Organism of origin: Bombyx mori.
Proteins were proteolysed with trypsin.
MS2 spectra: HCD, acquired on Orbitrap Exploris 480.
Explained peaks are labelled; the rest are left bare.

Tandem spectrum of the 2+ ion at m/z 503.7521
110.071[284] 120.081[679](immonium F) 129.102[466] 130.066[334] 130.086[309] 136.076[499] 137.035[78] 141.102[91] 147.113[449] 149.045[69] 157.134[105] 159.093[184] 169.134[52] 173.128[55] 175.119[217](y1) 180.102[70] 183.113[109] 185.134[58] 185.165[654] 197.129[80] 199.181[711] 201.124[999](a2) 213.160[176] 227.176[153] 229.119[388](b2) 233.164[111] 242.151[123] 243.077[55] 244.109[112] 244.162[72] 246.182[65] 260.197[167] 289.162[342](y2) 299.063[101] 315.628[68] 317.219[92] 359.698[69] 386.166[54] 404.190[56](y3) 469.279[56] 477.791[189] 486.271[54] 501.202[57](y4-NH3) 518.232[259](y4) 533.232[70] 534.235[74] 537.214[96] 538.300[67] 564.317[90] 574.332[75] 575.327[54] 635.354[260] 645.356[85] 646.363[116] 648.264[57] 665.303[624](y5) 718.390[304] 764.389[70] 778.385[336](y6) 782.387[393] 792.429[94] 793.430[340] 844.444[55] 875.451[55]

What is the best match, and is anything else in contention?
1. DLLFNDNR (99%)